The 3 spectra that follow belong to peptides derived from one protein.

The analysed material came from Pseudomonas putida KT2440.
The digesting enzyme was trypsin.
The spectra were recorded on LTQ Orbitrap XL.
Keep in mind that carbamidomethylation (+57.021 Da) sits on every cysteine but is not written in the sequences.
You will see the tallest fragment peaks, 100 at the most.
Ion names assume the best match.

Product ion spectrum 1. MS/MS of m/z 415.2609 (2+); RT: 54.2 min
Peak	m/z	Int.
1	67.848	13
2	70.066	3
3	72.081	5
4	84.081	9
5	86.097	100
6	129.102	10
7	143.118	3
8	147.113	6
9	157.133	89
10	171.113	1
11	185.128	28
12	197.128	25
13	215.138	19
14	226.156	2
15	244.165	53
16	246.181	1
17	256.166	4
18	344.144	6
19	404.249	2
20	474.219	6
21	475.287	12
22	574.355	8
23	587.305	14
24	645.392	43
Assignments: 147.11 [y1 +K] | 246.18 [y2 +V] | 404.25 [y4 +GT] | 475.29 [y5 +A] | 574.36 [y6 +V] | 645.39 [y7 +A] | 185.13 [b2 +AI] | 256.17 [b3 +A] | 129.10 [y1-H2O] | 157.13 [a2] | 143.12 [internal-AV-CO] | 171.11 [internal-AV] | 72.08 [Imm-V] | 84.08 [Imm-K-NH3] | 86.10 [Imm-L/I]
Peptide call: AIAVAGTVK
Certainty: 99%

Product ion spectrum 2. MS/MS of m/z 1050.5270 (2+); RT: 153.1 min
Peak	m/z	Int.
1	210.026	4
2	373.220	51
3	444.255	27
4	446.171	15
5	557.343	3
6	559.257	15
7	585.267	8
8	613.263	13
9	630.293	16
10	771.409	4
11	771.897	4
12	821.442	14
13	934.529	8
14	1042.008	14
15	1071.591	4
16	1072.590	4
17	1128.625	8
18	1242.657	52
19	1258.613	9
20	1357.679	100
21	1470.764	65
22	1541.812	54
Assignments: 373.22 [y3 +PTR] | 444.26 [y4 +A] | 557.34 [y5 +L] | 821.44 [y7 +TY] | 934.53 [y8 +L] | 1071.59 [y9 +H] | 1128.63 [y10 +G] | 1242.66 [y12 +GG] | 1357.68 [y13 +D] | 1470.76 [y14 +I] | 1541.81 [y15 +A] | 771.41 [y15++] | 446.17 [b4] | 559.26 [b5 +L] | 630.29 [b6 +A] | 613.26 [b6-NH3] | 1042.01 [precursor-NH3++] | 1072.59 [y9 13C]
Peptide call: AMENLAIDGGGHLTYLAPTR
Certainty: 99%

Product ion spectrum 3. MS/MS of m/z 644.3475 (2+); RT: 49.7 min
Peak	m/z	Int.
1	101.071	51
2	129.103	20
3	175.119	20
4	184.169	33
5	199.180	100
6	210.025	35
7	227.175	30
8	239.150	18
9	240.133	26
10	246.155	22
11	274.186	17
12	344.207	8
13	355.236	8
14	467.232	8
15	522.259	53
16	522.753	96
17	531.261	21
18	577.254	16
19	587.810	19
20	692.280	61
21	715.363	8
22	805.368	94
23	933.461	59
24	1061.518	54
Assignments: 175.12 [y1 +R] | 246.16 [y2 +A] | 577.25 [y5 +SDE] | 692.28 [y6 +D] | 805.37 [y7 +L] | 933.46 [y8 +K] | 467.23 [y8++] | 1061.52 [y9 +Q] | 531.26 [y9++] | 587.81 [y10++ +I] | 227.18 [b2 +II] | 355.24 [b3 +Q] | 522.26 [y9-H2O++] | 522.75 [y9-NH3++] | 199.18 [a2] | 101.07 [Imm-Q]
Peptide call: IIQKLDSDEAR
Certainty: 99%

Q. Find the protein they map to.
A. Peptide chain release factor 3 (prfC, Q88PH8).

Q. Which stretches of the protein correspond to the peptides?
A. AIAVAGTVK (37-45), IIQKLDSDEAR (204-214), AMENLAIDGGGHLTYLAPTR (486-505).

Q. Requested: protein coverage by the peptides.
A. 8% coverage, from 40 of 527 residues.